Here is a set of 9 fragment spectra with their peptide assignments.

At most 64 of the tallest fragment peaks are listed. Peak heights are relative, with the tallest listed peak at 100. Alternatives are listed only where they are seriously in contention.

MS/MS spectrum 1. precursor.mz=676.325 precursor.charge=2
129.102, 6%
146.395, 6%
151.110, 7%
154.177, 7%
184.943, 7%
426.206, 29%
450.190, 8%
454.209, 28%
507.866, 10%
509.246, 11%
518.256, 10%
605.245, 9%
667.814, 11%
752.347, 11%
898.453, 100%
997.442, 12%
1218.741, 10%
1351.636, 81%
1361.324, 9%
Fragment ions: y8 = 898.453, y9++ = 518.256, b4 = 454.209, b9 = 997.442, y1-H2O = 129.102, y9-H2O++ = 509.246, parent-NH3++ = 667.814, parent = 1351.636
Assignment: STQHPMDSLHAK
Chance of being right: 0.90
Backbone bonds with an ion: 3 of 11 | Order not fixed by the main ion series: S1-Q3, P5-L9, H10-K12

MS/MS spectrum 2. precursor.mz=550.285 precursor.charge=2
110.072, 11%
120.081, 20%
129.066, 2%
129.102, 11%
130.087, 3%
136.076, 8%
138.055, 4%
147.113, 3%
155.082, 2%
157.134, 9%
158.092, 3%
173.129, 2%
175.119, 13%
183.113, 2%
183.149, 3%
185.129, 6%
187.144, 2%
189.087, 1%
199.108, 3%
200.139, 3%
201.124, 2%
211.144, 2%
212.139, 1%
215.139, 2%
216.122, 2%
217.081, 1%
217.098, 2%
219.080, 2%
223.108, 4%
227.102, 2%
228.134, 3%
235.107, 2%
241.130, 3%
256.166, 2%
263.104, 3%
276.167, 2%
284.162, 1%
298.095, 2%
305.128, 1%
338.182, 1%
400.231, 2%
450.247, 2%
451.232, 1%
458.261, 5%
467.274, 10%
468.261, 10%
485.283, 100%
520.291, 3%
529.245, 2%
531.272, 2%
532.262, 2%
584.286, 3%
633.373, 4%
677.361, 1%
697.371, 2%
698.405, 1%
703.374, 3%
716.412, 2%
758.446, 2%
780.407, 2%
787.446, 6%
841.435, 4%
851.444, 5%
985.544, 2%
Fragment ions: y1 = 175.119, y2 = 338.182, y4 = 584.286, y5 = 697.371, b2 = 185.129, b3 = 256.166, y1-NH3 = 158.092, y4-CH4SO = 520.291, y5-CH4SO = 633.373, y6-CH4SO = 780.407, y7-CH4SO = 851.444, a2 = 157.134, imm Y = 136.076
Assignment: ALAM(ox)LVM(ox)YR
Chance of being right: 0.90
Backbone bonds with an ion: 6 of 8 | Order not fixed by the main ion series: A1-L2, V6-M7

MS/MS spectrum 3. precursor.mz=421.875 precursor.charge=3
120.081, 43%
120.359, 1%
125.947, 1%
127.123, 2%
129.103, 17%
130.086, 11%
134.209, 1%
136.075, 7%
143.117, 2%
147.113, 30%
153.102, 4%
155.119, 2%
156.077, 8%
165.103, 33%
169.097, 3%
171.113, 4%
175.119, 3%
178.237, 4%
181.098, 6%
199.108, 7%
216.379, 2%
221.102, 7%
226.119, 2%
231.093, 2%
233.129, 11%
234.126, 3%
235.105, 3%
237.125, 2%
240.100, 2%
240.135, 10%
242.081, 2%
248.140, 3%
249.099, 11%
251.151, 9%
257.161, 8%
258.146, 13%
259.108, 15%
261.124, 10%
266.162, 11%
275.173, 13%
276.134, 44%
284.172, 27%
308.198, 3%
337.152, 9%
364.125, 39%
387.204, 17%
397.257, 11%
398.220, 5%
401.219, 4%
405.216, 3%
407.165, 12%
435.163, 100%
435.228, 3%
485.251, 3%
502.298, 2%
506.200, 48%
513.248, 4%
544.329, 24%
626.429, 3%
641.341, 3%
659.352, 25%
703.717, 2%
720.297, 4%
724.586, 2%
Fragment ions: y1 = 147.113, y2 = 284.172, y3 = 397.257, y4 = 544.329, y5 = 659.352, b2 = 249.099, b3 = 364.125, b4 = 435.163, b5 = 506.200, b7 = 720.297, y1-H2O = 129.103, y1-NH3 = 130.086, y2-H2O = 266.162, y5-H2O = 641.341, a2 = 221.102, a4 = 407.165, int. AV-CO = 143.117, int. AV = 171.113, int. LH = 251.151, int. FLH = 398.220, int. DFLH = 513.248, imm F = 120.081
Assignment: (pyro)-QHDAAVDFLHK
Chance of being right: 0.99
Backbone bonds with an ion: 9 of 10 | Order not fixed by the main ion series: Q1-H2

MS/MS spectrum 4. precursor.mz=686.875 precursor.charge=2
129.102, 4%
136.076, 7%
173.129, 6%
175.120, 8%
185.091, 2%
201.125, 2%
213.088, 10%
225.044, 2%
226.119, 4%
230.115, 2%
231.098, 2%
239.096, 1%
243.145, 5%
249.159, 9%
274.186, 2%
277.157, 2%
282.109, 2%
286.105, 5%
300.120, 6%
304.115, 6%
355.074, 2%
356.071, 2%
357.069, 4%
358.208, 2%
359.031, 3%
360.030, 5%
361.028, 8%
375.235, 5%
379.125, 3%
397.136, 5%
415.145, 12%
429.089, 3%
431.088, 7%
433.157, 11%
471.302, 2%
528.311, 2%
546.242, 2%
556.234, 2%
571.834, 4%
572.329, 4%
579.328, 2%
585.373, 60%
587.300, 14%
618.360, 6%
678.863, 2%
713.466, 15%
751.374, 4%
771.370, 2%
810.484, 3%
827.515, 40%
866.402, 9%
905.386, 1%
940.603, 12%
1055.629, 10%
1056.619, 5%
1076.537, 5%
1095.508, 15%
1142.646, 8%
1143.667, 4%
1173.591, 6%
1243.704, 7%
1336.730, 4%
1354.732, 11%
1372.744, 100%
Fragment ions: y1 = 175.120, y2 = 274.186, y3 = 375.235, y5 = 585.373, y6 = 713.466, y7 = 827.515, y8 = 940.603, y9 = 1055.629, y9++ = 528.311, y10 = 1142.646, y10++ = 571.834, y11 = 1243.704, b2 = 231.098, b4 = 433.157, b5 = 546.242, y3-NH3 = 358.208, y7-NH3 = 810.484, b2-H2O = 213.088, b3-H2O = 300.120, b4-H2O = 415.145, parent = 1372.744, int. TV-CO = 173.129, int. TV = 201.125, int. NK = 243.145, int. TSD-H2O = 286.105, int. TSD = 304.115
Assignment: (ac)-STSDLNKPITVR
Chance of being right: 0.99
Backbone bonds with an ion: 10 of 11 | Order not fixed by the main ion series: P8-I9

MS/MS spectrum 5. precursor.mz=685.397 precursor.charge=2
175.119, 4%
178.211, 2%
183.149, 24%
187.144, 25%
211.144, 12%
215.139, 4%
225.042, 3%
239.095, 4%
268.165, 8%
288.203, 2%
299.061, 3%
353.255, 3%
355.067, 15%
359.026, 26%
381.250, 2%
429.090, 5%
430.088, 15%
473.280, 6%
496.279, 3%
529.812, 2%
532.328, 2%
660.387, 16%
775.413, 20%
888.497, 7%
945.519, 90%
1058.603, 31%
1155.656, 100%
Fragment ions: y1 = 175.119, y2 = 288.203, y4 = 532.328, y5 = 660.387, y6 = 775.413, y7 = 888.497, y8 = 945.519, y9 = 1058.603, y10 = 1155.656, b2 = 215.139, a2 = 187.144, int. IP-CO = 183.149, int. IP = 211.144, int. PLG = 268.165, int. IPLG = 381.250, int. PLGLD = 496.279
Assignment: TIPLGLDQMLLR
Chance of being right: 0.99
Backbone bonds with an ion: 9 of 11 | Order not fixed by the main ion series: T1-I2, M9-L10

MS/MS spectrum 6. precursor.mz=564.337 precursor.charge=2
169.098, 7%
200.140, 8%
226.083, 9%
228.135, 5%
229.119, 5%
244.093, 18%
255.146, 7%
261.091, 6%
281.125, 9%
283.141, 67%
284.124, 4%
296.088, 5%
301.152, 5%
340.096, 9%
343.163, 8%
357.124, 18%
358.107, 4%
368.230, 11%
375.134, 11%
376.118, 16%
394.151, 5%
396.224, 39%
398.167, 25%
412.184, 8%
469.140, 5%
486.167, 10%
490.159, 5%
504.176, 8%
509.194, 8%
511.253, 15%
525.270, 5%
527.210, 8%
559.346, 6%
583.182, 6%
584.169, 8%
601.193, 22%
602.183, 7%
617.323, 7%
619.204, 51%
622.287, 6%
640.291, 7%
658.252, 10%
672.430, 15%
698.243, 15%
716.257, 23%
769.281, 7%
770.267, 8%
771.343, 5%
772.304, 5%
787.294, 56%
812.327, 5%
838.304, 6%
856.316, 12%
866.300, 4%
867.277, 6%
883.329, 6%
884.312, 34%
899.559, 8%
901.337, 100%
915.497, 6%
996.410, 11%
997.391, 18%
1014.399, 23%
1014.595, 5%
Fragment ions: y5 = 559.346, y6 = 672.430, y8 = 899.559, y9 = 1014.595, b2 = 229.119, b3 = 343.163, y2-H2O = 200.140
Assignment: IDNILIDLAK
Chance of being right: 0.90
Backbone bonds with an ion: 5 of 9 | Order not fixed by the main ion series: I6-K10

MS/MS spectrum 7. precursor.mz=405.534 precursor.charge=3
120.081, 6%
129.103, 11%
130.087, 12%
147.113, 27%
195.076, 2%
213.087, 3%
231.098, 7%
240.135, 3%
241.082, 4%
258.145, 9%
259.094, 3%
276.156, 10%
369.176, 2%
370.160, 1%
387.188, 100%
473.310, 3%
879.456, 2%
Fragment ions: y1 = 147.113, y4 = 473.310, y8 = 879.456, y1-H2O = 129.103, y1-NH3 = 130.087, imm F = 120.081
Assignment: FGMSGFDPTKK
Chance of being right: 0.90
Backbone bonds with an ion: 3 of 10 | Order not fixed by the main ion series: F1-M3, S4-D7, P8-K10

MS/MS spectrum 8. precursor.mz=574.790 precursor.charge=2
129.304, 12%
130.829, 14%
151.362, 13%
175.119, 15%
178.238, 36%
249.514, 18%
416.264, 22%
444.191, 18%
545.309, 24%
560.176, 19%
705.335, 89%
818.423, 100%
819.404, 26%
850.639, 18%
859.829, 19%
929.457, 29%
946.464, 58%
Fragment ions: y1 = 175.119, y3 = 416.264, y4 = 545.309, y5 = 705.335, y6 = 818.423, y7 = 946.464, y7-NH3 = 929.457
Assignment: TTQLC(cam)ELQR
Chance of being right: 0.99
Backbone bonds with an ion: 6 of 8 | Order not fixed by the main ion series: L7-Q8

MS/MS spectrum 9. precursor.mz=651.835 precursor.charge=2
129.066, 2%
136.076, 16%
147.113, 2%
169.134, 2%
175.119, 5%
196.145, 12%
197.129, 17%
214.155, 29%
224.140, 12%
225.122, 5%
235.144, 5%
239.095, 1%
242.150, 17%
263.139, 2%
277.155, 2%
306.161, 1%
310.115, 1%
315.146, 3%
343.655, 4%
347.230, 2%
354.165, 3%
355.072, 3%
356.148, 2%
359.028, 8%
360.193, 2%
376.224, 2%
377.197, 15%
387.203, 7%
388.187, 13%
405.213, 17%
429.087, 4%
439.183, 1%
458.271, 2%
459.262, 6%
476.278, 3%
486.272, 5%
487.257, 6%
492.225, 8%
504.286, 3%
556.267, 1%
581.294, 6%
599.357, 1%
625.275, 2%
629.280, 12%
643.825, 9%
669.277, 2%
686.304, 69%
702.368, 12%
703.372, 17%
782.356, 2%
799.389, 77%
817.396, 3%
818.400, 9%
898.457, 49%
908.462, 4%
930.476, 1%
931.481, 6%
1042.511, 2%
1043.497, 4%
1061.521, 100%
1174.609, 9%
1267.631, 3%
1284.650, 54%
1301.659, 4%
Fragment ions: y1 = 175.119, y2 = 306.161, y3 = 377.197, y4 = 492.225, y5 = 629.280, y5++ = 315.146, y6 = 686.304, y6++ = 343.655, y7 = 799.389, y8 = 898.457, y9 = 1061.521, y10 = 1174.609, b2 = 242.150, b3 = 405.213, b4 = 504.286, y6-NH3 = 669.277, y7-NH3 = 782.356, b2-H2O = 224.140, b2-NH3 = 225.122, b3-H2O = 387.203, b3-NH3 = 388.187, b4-H2O = 486.272, b4-NH3 = 487.257, b5-H2O = 599.357, b8-H2O = 908.462, b10-NH3++ = 556.267, a2 = 214.155, int. YV-CO = 235.144, int. YV = 263.139, int. LY = 277.155, int. GHD = 310.115, int. LYV = 376.224, imm Y = 136.076
Assignment: QLYVLGHDAMR
Chance of being right: 0.99
Backbone bonds with an ion: 10 of 10 | Order not fixed by the main ion series: none

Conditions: The study's record names Spodoptera frugiperda and Trichoplusia ni. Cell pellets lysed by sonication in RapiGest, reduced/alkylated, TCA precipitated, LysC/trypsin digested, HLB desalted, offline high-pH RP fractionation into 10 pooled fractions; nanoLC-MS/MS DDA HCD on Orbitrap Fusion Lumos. Enzyme: trypsin. Charge deconvolution was applied to those fragments whose charge was readable.